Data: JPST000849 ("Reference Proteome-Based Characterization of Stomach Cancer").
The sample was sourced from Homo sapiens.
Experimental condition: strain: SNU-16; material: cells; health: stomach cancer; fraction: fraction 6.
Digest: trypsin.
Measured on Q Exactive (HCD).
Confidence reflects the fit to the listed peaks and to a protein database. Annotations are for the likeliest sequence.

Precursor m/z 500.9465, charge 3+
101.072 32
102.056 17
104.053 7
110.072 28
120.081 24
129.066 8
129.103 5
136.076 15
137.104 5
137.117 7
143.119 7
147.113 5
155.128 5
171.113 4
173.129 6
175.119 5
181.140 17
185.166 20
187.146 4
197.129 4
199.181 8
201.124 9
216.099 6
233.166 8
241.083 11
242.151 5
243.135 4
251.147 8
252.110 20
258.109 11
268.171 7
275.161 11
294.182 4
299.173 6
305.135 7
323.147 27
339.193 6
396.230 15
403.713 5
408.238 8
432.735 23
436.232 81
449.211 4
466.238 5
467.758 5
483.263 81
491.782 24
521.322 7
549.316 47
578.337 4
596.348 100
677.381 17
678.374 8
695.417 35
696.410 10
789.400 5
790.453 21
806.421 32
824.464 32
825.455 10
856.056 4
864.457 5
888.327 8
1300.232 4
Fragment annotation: 101.072 [Imm-Q], 102.056 [Imm-E], 110.072 [Imm-H], 173.129 [int. IS-CO], 181.140 [y1], 201.124 [int. IS], 216.099 [int. SQ], 242.151 [int. IQ], 251.147 [y2-NH3], 252.110 [b2], 258.109 [int. QE], 268.171 [y2], 275.161 [b5++], 299.173 [int. NAL], 305.135 [b3-H2O], 323.147 [b3], 339.193 [b6++], 396.230 [y3], 403.713 [b7++], 408.238 [a4], 436.232 [b4], 466.238 [y4-NH3], 467.758 [y8-H2O++], 483.263 [y4], 521.322 [a5], 549.316 [b5], 578.337 [y5-H2O], 596.348 [y5], 677.381 [b6], 695.417 [y6], 806.421 [b7], 824.464 [y7]
Best match: HNALIQEVISQSR(+6)
Confidence: 0.99
Other possibilities: none
Modifications: a heavy SILAC label on R13
Precursor mass error: +1.7 ppm
Organism: Homo sapiens
Neutral mass: 1499.818 Da
Residues the ladder does not order: H1-N2